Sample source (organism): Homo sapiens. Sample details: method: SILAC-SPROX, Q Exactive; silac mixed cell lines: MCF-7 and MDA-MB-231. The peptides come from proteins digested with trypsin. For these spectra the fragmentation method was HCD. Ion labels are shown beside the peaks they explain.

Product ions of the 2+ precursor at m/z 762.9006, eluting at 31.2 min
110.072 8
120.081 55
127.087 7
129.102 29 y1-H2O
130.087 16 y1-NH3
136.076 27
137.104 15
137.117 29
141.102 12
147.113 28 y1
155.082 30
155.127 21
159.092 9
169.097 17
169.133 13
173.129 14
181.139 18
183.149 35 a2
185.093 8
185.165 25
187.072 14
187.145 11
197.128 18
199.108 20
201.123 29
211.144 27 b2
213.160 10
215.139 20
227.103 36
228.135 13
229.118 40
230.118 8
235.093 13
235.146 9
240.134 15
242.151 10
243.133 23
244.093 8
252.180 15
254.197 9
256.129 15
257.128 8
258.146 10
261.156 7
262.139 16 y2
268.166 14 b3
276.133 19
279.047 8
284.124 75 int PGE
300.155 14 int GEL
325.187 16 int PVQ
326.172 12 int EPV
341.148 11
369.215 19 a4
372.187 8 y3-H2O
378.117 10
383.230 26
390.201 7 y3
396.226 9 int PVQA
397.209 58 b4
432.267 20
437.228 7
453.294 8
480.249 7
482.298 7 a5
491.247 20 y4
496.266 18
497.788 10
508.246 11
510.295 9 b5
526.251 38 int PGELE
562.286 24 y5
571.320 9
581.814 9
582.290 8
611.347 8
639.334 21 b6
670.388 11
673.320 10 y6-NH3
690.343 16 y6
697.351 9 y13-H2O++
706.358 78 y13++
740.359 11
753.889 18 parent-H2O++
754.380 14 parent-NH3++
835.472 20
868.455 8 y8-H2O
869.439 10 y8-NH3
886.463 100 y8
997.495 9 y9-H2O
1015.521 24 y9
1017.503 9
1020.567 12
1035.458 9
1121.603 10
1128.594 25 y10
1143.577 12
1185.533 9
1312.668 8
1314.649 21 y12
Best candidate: LPGELEPVQATQN[+0.9840]K
Match probability: 0.65
Next best: LPGELEPVQATQ[+0.9840]NK (confidence 0.35)
From protein: Eukaryotic translation initiation factor 3 subunit G (EIF3G, O75821)
Taxon: Homo sapiens